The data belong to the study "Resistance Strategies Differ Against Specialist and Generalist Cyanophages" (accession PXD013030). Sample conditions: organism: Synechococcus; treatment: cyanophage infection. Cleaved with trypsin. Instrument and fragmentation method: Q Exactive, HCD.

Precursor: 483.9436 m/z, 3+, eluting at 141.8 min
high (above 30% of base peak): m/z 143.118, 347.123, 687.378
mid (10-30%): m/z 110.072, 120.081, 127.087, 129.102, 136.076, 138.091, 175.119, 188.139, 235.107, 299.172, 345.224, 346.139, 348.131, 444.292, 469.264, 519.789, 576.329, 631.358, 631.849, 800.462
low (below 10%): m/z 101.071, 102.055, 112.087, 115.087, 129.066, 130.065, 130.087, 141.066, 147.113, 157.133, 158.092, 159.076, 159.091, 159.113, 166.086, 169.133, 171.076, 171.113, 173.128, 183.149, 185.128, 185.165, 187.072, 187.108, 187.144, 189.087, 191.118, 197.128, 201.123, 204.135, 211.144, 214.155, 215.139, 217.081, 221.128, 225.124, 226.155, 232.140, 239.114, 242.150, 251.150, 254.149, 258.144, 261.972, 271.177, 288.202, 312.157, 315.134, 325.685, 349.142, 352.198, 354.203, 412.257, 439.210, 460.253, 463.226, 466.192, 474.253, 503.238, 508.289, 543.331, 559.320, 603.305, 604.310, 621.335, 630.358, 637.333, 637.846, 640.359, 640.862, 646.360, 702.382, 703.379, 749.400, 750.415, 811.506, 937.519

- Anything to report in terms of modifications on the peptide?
  Yes, it bears carbamidomethylation on the N-terminus.

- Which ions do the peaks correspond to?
  175.119 -> y1 +R | 232.140 -> y2 +G | 345.224 -> y3 +I | 444.292 -> y4 +V | 559.320 -> y5 +D | 630.358 -> y6 +A | 687.378 -> y7 +G | 800.462 -> y8 +L | 937.519 -> y9 +H | 469.264 -> y9^2 | 519.789 -> y10^2 +T | 576.329 -> y11^2 +L | 640.359 -> y12^2 +Q | 171.113 -> b1 +(+57.02)-I | 299.172 -> b2 +Q | 412.257 -> b3 +L | 325.685 -> b5^2 +TH | 158.092 -> y1-NH3 | 460.253 -> y9-H2O^2 | 631.358 -> y12-H2O^2 | 631.849 -> y12-NH3^2 | 143.118 -> a1 | 271.177 -> a2 | 242.150 -> internal-LGA | 352.198 -> internal-LTH | 101.071 -> imm. Q | 110.072 -> imm. H | 112.087 -> imm. R-NH3 | 640.862 -> y12^2 M+1

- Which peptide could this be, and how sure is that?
  (+57.02)-IQLTHLGADVIGR (strong)

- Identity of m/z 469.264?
  The peak at m/z 469.264 is assigned to y9^2, which represents the last 9 residues (HLGADVIGR), charge 2+.

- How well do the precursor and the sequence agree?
  Calculated m/z 483.9439 implies an error of -0.7 ppm.

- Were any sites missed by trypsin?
  None present.